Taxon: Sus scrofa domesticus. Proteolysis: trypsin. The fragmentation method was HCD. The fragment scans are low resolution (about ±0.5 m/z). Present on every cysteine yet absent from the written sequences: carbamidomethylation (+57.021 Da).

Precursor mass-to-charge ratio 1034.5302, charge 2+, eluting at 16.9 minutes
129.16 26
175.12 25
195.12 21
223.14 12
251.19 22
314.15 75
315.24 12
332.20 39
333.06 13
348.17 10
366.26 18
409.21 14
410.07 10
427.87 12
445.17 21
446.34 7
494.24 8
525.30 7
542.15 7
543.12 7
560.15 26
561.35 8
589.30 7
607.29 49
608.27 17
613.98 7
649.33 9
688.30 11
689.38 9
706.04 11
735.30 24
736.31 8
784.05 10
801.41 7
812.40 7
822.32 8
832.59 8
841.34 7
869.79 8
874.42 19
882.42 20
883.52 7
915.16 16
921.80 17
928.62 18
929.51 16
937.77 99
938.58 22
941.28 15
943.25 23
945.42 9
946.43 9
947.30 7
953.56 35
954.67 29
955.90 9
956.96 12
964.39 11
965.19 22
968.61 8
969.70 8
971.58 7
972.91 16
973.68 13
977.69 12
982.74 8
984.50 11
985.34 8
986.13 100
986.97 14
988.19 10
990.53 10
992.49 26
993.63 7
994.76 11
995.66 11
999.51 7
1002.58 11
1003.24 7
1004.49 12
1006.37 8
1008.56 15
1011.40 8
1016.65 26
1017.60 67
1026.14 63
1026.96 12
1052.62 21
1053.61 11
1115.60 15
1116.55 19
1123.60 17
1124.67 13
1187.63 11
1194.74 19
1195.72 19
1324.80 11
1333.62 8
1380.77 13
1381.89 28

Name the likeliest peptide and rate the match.
GHHLDQGEAAVAFKPTPHR, 99%

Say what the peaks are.
mz,ion
175.12,y1
195.12,b2
314.15,b3-H2O
332.20,b3
409.21,y3
445.17,b4
446.34,b4 13C
542.15,b5-H2O
560.15,b5
561.35,b5 13C
589.30,y5-H2O
607.29,y5
608.27,y5 13C
688.30,b6
735.30,y6
736.31,y6 13C
812.40,y15 2+
874.42,b8
882.42,y7
883.52,y7 13C
937.77,y17 2+
945.42,b9
953.56,y8
999.51,b10-NH3
1052.62,y9
1053.61,y9 13C
1115.60,b11
1123.60,y10
1124.67,y10 13C
1194.74,y11
1333.62,b13
1380.77,y13

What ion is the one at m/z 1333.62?
m/z: 1333.62 | Ion: b13 | Description: the first 13 residues (GHHLDQGEAAVAF), charge 1+

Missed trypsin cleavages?
It has none.

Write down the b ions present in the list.
b2, b3, b4, b5, b6, b8, b9, b11 and b13.

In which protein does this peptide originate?
Epidermal growth factor receptor kinase substrate 8 (EPS8, A0A4X1V8B5), residues 517 to 535; number of other genes with the same peptide: 1.